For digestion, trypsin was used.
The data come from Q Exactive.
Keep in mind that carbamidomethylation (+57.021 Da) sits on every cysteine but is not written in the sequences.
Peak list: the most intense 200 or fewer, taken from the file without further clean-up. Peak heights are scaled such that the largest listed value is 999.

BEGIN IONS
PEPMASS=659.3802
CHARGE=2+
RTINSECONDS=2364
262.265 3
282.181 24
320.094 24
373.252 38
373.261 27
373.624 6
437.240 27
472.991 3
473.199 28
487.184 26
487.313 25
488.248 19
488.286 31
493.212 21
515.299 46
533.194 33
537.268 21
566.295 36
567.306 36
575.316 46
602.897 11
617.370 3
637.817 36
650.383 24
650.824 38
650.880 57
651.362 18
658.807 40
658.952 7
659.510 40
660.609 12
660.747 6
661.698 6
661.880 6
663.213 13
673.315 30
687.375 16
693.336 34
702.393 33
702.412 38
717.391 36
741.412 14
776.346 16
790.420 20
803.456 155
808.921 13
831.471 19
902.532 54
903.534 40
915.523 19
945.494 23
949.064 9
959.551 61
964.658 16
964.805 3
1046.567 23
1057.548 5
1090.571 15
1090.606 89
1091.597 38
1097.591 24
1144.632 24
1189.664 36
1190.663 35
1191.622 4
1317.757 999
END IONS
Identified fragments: y3 (373.252) | y4 (488.286) | b5 (515.299) | prec-H2O(2+) (650.383) | prec-NH3(2+) (650.880) | y6 (702.412) | b7 (717.391) | y7 (803.456) | y8 (902.532) | y8 iso1 (903.534) | b9 (945.494) | y9 (959.551) | y10 (1090.606) | y11 (1189.664) | y11 iso1 (1190.663) | prec (1317.757)
Shortlist:
1) KVMGVTTLDVVR (prob. 0.99)
Elemental formula: C57H104N16O17S | Precursor error: -2.1 ppm | Backbone bonds with an ion: 9 of 11 | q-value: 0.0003